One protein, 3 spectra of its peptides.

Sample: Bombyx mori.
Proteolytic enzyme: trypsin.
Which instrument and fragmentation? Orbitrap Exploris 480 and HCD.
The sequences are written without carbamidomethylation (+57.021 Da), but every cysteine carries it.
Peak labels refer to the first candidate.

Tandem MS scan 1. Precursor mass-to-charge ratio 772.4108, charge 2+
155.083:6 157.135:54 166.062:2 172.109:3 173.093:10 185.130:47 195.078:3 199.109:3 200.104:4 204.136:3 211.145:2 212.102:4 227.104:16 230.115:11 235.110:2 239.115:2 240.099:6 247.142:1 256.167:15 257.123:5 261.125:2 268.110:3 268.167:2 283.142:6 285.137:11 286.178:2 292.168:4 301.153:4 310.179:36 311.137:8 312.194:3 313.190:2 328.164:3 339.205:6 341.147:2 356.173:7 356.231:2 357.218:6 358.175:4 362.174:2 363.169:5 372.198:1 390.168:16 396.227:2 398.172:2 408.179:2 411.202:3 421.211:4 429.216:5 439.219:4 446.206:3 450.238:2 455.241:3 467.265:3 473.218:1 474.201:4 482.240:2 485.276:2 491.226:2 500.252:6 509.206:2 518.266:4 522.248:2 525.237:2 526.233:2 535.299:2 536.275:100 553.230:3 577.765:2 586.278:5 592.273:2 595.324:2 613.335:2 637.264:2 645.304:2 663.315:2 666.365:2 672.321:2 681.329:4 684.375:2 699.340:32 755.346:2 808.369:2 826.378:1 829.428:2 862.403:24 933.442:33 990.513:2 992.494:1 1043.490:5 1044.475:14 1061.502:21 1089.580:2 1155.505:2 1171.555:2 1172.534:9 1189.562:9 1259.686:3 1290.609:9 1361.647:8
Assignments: 204.14 [y2 +GK] | 535.30 [y5 +MTV] | 990.51 [y10] | 1089.58 [y11 +V] | 1259.69 [y13 +AV] | 285.14 [b2 +FH] | 356.17 [b3 +A] | 455.24 [b4 +V] | 286.18 [y3-NH3] | 518.27 [y5-NH3] | 992.49 [b10-NH3] | 313.19 [VVN internal] | 328.16 [VNN internal]
Top candidate: FHAVVNNAGVMTVGK [99%]
Probable second peptide in the scan: ALATQQAYYPEYK (2+), giving 185.13 [b2] | 256.17 [b3] | 310.18 [y2] | 357.22 [b4] | 439.22 [y3] | 485.28 [b5] | 536.28 [y4] | 613.34 [b6] | 684.38 [b7] | 699.34 [y5] | 862.40 [y6] | 933.44 [y7] | 1061.50 [y8] | 1189.56 [y9] | 1290.61 [y10] | 1361.65 [y11]

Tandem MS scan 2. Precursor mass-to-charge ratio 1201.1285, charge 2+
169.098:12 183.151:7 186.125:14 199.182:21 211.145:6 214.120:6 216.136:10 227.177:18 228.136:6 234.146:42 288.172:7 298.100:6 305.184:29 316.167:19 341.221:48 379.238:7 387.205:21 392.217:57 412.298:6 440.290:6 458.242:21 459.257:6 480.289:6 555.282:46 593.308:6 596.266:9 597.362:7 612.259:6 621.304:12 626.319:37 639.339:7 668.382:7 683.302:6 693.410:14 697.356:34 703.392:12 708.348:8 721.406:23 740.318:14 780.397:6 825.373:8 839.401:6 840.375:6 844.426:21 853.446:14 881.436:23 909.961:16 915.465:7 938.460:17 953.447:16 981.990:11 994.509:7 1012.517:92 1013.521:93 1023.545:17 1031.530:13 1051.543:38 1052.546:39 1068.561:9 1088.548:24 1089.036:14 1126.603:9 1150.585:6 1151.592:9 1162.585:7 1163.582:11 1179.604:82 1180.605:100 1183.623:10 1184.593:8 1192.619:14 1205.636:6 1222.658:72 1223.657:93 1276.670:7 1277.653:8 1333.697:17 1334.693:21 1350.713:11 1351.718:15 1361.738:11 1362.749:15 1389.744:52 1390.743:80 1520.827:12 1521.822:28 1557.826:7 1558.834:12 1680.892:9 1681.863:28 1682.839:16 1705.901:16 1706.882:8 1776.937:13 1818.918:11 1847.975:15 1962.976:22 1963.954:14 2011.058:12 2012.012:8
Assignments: 234.15 [y2 +SK] | 305.18 [y3 +A] | 392.22 [y4 +S] | 555.28 [y5 +Y] | 626.32 [y6 +A] | 697.36 [y7 +A] | 844.43 [y8 +F] | 915.47 [y9 +A] | 1012.52 [y10 +P] | 1222.66 [y12 +PL] | 1350.71 [y13 +Q] | 1520.83 [y15 +GL] | 227.18 [b2 +II] | 341.22 [b3 +N] | 440.29 [b4 +V] | 721.41 [b7 +GSH] | 881.44 [b8 +C] | 938.46 [b9 +G] | 1051.54 [b10 +L] | 1179.60 [b11 +Q] | 1389.74 [b13 +PL] | 1557.83 [b15 +PA] | 216.14 [y2-H2O] | 994.51 [y10-H2O] | 1205.64 [y12-NH3] | 1333.70 [y13-NH3] | 480.29 [b5-NH3] | 703.39 [b7-H2O] | 1162.59 [b11-NH3] | 199.18 [a2] | 412.30 [a4] | 693.41 [a7] | 853.45 [a8] | 1023.55 [a10] | 1361.74 [a13] | 1192.62 [precursor-NH3++] | 169.10 [PA internal] | 183.15 [PL-CO internal] | 186.13 [NV-CO internal] | 211.15 [PL internal] | 214.12 [NV internal] | 228.14 [IN internal] | 298.10 [HC internal] | 316.17 [PAF internal] | 379.24 [PLPA internal] | 387.21 [PAFA internal] | 458.24 [PAFAA internal] | 621.30 [PAFAAY internal] | 1013.52 [y10 isotope] | 1052.55 [b10 isotope] | 1180.61 [b11 isotope] | 1223.66 [y12 isotope] | 1334.69 [y13-NH3 isotope] | 1351.72 [y13 isotope] | 1362.75 [a13 isotope] | 1390.74 [b13 isotope] | 1558.83 [b15 isotope]
Top candidate: IINVGSHCGLQPLPAFAAYSASK [99%]

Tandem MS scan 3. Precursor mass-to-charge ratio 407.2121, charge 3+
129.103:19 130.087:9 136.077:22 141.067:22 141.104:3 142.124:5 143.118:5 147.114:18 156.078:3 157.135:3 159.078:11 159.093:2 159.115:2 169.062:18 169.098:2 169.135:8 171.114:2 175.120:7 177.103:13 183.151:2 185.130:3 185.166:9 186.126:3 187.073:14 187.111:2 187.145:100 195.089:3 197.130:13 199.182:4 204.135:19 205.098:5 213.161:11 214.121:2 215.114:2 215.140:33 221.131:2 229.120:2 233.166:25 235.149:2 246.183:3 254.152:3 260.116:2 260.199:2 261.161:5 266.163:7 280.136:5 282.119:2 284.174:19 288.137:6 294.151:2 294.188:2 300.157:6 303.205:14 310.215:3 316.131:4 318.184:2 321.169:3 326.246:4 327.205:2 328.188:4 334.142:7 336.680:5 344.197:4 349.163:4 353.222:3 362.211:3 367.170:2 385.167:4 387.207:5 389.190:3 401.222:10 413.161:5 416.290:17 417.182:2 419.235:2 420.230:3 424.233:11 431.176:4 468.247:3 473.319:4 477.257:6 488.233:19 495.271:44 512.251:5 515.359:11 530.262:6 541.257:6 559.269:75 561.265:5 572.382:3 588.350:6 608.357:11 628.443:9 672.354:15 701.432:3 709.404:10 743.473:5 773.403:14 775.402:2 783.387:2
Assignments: 147.11 [y1 +K] | 284.17 [y2 +H] | 488.23 [y4 +GM[+15.9949]] | 559.27 [y5 +A] | 280.14 [y5++] | 672.35 [y6 +I] | 336.68 [y6++] | 773.40 [y7 +T] | 387.21 [y7++] | 187.07 [b2 +EG] | 334.14 [b3 +F] | 129.10 [y1-H2O] | 130.09 [y1-NH3] | 266.16 [y2-H2O] | 424.23 [y4-CH4SO] | 495.27 [y5-CH4SO] | 608.36 [y6-CH4SO] | 709.40 [y7-CH4SO] | 169.06 [b2-H2O] | 316.13 [b3-H2O] | 530.26 [b5-H2O] | 159.08 [a2] | 318.18 [GFI internal] | 344.20 [FIT-H2O internal] | 362.21 [FIT internal] | 389.19 [IAGM[+15.9949] internal] | 413.16 [AGM[+15.9949]H internal] | 419.24 [GFIT internal]
Top candidate: EGFITIAGM[+15.9949]HK [99%]

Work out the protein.
Short-chain dehydrogenase/reductase (BmSDR1, D4Q9I1).

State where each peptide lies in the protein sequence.
EGFITIAGMHK (27-37), FHAVVNNAGVMTVGK (84-98), IINVGSHCGLQPLPAFAAYSASK (144-166).

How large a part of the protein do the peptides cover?
16%, that is 49 of 306 residues.